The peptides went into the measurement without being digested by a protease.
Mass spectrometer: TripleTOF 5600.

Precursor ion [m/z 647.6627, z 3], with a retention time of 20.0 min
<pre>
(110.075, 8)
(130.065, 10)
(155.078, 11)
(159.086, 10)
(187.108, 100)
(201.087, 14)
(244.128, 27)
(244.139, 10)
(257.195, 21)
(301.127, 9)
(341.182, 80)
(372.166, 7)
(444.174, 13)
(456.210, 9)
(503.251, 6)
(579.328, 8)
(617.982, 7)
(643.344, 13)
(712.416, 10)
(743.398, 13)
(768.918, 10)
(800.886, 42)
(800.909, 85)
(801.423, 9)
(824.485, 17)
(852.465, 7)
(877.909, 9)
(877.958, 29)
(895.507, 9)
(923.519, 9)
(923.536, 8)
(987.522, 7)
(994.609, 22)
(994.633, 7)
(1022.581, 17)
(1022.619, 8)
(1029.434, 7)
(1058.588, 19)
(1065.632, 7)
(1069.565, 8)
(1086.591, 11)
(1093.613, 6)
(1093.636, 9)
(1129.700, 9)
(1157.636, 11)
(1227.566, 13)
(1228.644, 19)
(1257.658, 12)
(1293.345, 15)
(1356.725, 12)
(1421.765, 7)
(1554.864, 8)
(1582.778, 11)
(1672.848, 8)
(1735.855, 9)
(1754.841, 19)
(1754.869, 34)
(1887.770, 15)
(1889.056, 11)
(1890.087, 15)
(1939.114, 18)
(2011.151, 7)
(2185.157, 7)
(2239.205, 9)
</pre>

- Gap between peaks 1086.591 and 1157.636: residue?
  Observed difference: 71.045. Matching residue: alanine (A). Residue mass: 71.037.

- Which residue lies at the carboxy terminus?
  That is alanine (A).

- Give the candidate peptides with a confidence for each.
  ARM(+15.99)KLNWAVAAGAEDPGPA
Chance of being right: 95%

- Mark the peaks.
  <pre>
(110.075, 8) [?]
(130.065, 10) [?]
(155.078, 11) [?]
(159.086, 10) [?]
(187.108, 100) [y(2)]
(201.087, 14) [int. AE]
(244.128, 27) [y(3)]
(244.139, 10) [?]
(257.195, 21) [?]
(301.127, 9) [?]
(341.182, 80) [y(4)]
(372.166, 7) [int. NWA]
(444.174, 13) [?]
(456.210, 9) [y(5)]
(503.251, 6) [?]
(579.328, 8) [?]
(617.982, 7) [?]
(643.344, 13) [b(12)^2+]
(712.416, 10) [?]
(743.398, 13) [b(14)^2+]
(768.918, 10) [?]
(800.886, 42) [?]
(800.909, 85) [b(15)^2+]
(801.423, 9) [?]
(824.485, 17) [?]
(852.465, 7) [?]
(877.909, 9) [?]
(877.958, 29) [?]
(895.507, 9) [?]
(923.519, 9) [b(8)-CH4SO]
(923.536, 8) [?]
(987.522, 7) [b(8)]
(994.609, 22) [?]
(994.633, 7) [?]
(1022.581, 17) [?]
(1022.619, 8) [?]
(1029.434, 7) [?]
(1058.588, 19) [?]
(1065.632, 7) [?]
(1069.565, 8) [b(9)-NH3]
(1086.591, 11) [b(9)]
(1093.613, 6) [?]
(1093.636, 9) [b(10)-CH4SO]
(1129.700, 9) [?]
(1157.636, 11) [b(10)]
(1227.566, 13) [?]
(1228.644, 19) [?]
(1257.658, 12) [?]
(1293.345, 15) [?]
(1356.725, 12) [b(13)]
(1421.765, 7) [b(14)-CH4SO]
(1554.864, 8) [?]
(1582.778, 11) [b(15)-H2O]
(1672.848, 8) [?]
(1735.855, 9) [?]
(1754.841, 19) [?]
(1754.869, 34) [b(17)]
(1887.770, 15) [?]
(1889.056, 11) [?]
(1890.087, 15) [?]
(1939.114, 18) [?]
(2011.151, 7) [?]
(2185.157, 7) [?]
(2239.205, 9) [?]
</pre>

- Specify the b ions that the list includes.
  b8, b9, b10, b12, b13, b14, b15 and b17.

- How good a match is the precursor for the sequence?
  The error is +4.5 ppm relative to the theoretical m/z of 647.6598.